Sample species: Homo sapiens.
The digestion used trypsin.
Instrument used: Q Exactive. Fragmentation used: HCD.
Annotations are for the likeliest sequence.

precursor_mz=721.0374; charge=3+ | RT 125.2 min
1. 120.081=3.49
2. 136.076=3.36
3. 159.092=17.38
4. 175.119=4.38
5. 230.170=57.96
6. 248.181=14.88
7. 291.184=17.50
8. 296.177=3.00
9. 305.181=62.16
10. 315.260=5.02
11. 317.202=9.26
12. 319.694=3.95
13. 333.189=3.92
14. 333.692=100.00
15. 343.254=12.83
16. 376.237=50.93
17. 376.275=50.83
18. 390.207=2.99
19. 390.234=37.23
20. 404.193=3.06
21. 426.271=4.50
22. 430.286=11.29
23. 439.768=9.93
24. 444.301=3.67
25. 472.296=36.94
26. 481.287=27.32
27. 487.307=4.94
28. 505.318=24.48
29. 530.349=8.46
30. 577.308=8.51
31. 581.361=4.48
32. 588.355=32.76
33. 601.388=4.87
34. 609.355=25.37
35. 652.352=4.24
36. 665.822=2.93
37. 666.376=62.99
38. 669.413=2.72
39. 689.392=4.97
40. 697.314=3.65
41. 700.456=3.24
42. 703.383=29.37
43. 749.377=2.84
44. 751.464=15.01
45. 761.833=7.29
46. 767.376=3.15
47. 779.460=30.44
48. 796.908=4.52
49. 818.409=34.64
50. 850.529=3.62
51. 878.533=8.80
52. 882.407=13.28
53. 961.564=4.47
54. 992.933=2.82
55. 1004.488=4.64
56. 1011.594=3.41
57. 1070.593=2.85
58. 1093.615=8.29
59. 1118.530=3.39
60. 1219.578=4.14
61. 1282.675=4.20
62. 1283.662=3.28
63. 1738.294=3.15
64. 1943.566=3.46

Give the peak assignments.
y1 at 376.275; y2 at 505.318; y3 at 652.352; y4 at 767.376; y5 at 882.407; b1 at 343.254; b2 at 472.296; b3 at 609.355; b3 2+ at 305.181; b4 at 666.376; b4 2+ at 333.692; b5 at 779.460; b5 2+ at 390.234; b6 at 878.533; b6 2+ at 439.768; b8 at 1093.615; y2-H2O at 487.307; y3-CH4SO at 588.355; y4-CH4SO at 703.383; y4-H2O at 749.377; y5-CH4SO at 818.409; y6-CH4SO at 1004.488; y7-CH4SO at 1118.530; y8-CH4SO at 1219.578; b3-H2O 2+ at 296.177; b7-H2O at 961.564; b7-H2O 2+ at 481.287; a1 at 315.260; a2 at 444.301; a3 at 581.361; a5 at 751.464; a6 at 850.529; W immonium at 159.092; cleaved tag at 230.170

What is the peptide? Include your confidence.
- (+229.16)-IEHGIVTNWDDM(+15.99)EK(+229.16) (confidence 99%)

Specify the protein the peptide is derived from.
Actin, cytoplasmic 2 (ACTG1, P63261), residues 71 to 84; number of other genes with the same peptide: 1.

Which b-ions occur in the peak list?
b1, b2, b3, b4, b5, b6 and b8.

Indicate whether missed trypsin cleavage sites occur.
None.

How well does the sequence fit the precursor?
Taking 721.0382 as the calculated m/z, the error equals -1.1 ppm.